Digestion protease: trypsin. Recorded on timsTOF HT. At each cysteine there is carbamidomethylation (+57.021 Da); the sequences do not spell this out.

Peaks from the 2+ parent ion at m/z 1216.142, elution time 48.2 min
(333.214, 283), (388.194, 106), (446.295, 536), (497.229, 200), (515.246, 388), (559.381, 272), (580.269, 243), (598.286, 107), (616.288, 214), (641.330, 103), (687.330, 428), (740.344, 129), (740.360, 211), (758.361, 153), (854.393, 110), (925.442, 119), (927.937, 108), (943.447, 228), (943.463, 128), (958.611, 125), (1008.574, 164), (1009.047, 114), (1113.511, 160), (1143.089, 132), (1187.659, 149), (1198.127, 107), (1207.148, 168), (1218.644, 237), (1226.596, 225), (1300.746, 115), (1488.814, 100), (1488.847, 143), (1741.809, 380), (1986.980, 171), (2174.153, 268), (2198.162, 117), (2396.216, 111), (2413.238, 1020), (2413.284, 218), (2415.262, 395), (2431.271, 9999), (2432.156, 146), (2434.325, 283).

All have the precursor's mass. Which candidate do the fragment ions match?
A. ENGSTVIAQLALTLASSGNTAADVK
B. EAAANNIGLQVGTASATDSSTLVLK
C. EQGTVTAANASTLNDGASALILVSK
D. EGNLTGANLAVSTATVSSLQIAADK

C, peptide EQGTVTAANASTLNDGASALILVSK. For the b and y ions, the match counts are 0 for A, 0 for B, 14 for C and 1 for D.

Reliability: 0.99
Peak identities: 333.214 [y3] | 446.295 [y4] | 497.229 [b5-H2O] | 515.246 [b5] | 559.381 [y5] | 598.286 [b6-H2O] | 616.288 [b6] | 687.330 [b7] | 740.360 [b8-H2O] | 758.361 [b8] | 854.393 [b9-H2O] | 925.442 [b10-H2O] | 943.447 [b10] | 958.611 [y10] | 1113.511 [b12-H2O] | 1143.089 [y24-NH3++] | 1187.659 [y12] | 1207.148 [prec-H2O++] | 1226.596 [b13-H2O] | 1300.746 [y13] | 1488.814 [y15] | 1741.809 [b19-H2O] | 2174.153 [y23] | 2198.162 [b23] | 2431.271 [prec]